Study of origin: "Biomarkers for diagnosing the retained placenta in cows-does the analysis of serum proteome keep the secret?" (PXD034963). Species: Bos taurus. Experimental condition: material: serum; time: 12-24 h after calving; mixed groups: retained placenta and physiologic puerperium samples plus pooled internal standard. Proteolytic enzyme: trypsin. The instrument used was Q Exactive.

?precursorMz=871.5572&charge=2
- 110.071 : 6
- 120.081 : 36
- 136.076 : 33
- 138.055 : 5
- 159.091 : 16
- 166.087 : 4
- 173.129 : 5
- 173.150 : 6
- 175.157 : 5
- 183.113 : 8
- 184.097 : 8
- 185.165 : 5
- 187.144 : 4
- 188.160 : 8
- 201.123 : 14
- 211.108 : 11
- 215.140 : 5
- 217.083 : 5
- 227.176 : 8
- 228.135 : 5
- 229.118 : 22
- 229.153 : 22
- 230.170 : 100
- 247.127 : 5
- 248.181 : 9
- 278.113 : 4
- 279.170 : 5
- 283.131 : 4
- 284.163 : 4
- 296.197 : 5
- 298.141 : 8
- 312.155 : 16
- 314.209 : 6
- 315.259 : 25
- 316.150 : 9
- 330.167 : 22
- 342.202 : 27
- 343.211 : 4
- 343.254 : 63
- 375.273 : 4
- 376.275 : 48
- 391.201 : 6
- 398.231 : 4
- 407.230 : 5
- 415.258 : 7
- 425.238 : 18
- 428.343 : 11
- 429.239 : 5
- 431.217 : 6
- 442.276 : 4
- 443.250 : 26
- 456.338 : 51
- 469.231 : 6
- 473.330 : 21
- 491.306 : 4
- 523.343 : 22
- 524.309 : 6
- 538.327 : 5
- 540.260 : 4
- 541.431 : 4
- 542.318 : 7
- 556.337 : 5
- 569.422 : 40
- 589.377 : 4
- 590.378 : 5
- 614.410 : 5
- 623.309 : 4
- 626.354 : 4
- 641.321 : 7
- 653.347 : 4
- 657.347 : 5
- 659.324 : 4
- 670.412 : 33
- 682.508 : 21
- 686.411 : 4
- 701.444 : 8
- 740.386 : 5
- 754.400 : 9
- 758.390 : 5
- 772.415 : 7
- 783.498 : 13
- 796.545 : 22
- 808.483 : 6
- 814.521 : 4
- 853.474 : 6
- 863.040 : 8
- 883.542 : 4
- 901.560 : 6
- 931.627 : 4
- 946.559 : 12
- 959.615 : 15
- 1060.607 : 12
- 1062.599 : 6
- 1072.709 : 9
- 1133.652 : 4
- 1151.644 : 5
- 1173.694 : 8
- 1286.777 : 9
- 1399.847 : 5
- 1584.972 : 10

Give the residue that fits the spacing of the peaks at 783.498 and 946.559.
The gap is 163.061, which matches tyrosine (Y), residue mass 163.063.

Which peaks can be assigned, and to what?
y1 (376.275); y2 (523.343); y3 (670.412); y4 (783.498); y5 (946.559); y6 (1060.607); y7 (1173.694); y8 (1286.777); y9 (1399.847); b1 (343.254); b2 (456.338); b3 (569.422); b4 (682.508); b5 (796.545); b6 (959.615); b7 (1072.709); a1 (315.259); a2 (428.343); a3 (541.431); p-NH3++ (863.040); int. IL (227.176); int. LN (228.135); int. NY (278.113); imm(F) (120.081); imm(Y) (136.076); cleaved tag (230.170)

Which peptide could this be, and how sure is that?
(+229.16)-LILLNYIFFK(+229.16), probability 99%

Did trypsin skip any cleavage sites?
No missed cleavages.

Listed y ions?
y1, y2, y3, y4, y5, y6, y7, y8 and y9.

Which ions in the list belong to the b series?
b1, b2, b3, b4, b5, b6 and b7.